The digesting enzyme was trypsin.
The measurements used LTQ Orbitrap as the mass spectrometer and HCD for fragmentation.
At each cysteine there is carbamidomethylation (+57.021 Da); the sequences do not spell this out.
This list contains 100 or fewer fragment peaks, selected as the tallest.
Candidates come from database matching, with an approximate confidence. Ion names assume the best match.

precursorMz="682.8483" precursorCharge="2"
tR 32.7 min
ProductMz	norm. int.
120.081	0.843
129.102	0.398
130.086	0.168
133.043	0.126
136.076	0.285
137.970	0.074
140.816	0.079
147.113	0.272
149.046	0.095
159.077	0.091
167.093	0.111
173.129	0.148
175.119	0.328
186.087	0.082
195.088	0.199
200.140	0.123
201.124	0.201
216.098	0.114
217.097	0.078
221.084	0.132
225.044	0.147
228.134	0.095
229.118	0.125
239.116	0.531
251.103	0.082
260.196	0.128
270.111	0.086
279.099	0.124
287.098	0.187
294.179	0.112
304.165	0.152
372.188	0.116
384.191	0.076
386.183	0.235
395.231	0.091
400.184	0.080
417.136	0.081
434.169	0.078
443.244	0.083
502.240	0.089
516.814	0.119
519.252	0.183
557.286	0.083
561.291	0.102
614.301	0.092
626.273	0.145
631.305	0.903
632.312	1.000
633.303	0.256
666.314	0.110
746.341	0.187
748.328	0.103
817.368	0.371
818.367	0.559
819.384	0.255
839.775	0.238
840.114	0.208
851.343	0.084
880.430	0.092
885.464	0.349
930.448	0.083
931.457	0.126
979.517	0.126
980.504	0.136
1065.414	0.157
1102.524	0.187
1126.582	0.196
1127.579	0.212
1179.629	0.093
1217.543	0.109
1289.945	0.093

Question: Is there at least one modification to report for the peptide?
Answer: No, none.

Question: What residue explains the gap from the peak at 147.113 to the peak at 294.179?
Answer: The interval measures 147.066 and matches phenylalanine (F), residue mass 147.068.

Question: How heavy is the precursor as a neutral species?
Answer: Computed: 1363.682 Da. Method: (m/z − 1.00728) × 2.

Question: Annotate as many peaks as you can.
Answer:
632.31 y11^2
120.08 imm. F
239.12 b2
129.10 y1-H2O
147.11 y1
386.18 b3
1127.58 y10+i
1126.58 y10
130.09 y1-NH3
979.52 y9
294.18 y2
880.43 y8
395.23 y3

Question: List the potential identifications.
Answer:
- THFVAEGEVTFK - 99%

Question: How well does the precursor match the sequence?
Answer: Theoretical m/z = 682.8459, thus error = +3.5 ppm.

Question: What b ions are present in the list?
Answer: b2 and b3.

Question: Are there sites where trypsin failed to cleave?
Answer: Zero.

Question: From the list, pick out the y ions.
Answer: y1, y2, y3, y8, y9, y10 and y11.